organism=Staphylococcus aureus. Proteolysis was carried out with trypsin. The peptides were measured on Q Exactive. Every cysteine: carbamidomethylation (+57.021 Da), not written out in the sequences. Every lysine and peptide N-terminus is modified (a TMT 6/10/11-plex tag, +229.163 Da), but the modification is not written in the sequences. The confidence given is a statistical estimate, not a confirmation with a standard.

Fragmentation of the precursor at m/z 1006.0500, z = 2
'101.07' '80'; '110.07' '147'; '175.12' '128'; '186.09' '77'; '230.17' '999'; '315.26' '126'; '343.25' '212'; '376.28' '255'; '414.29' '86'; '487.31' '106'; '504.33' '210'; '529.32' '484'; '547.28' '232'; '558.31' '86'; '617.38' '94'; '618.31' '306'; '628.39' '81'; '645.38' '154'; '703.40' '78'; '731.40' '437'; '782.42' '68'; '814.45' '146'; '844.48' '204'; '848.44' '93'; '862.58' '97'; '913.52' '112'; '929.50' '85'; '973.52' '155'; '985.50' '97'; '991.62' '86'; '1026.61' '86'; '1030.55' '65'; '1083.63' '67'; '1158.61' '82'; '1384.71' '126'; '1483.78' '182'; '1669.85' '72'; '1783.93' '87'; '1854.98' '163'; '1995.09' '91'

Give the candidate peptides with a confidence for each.
LADVGEVIHFAQAQQR
Conf.: 99%
Runners-up: nothing close

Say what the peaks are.
immonium Q at 101.07 | immonium H at 110.07 | y1 at 175.12 | intact tag at 230.17 | a1 at 315.26 | b1 at 343.25 | b2 at 414.29 | b3 at 529.32 | b4 at 628.39 | b13-NH3²⁺ at 782.42 | b6 at 814.45 | y7 at 848.44 | b7 at 913.52 | y8 at 985.50 | b8 at 1026.61